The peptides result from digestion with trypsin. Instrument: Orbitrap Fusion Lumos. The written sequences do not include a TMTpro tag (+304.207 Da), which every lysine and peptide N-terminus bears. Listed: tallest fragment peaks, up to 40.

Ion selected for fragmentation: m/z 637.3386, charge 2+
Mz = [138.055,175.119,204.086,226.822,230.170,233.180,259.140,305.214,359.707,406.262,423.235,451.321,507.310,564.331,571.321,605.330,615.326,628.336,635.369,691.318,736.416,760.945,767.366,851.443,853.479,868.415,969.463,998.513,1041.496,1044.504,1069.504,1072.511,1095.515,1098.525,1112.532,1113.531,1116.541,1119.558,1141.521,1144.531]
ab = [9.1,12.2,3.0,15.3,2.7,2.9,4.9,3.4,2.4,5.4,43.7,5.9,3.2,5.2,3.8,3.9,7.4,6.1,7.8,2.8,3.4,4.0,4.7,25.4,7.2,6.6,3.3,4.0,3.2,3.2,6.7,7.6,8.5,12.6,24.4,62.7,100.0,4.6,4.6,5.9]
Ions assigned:
| m/z | ion |
|---|---|
| 175.119 | y1 |
| 259.140 | y2-NH3 |
| 305.214 | intact tag |
| 406.262 | b1 |
| 423.235 | y3 |
| 507.310 | b2 |
| 564.331 | b3 |
| 628.336 | prec-H2O^2+ |
| 635.369 | b4 |
| 736.416 | b5 |
| 767.366 | y7 |
| 851.443 | b6 |
| 868.415 | y8 |
| 998.513 | b7 |
Rank 1: TTGATDFTR
ID confidence: firm
PTMs: only the fixed ones; Formula: C48[13C]7H89N13[15N]2O19; Theoretical neutral mass: 1272.6635 Da; Backbone bonds with an ion: 8 of 8; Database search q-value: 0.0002; Neutral mass: 1272.663 Da; Residues whose order the peaks leave open: none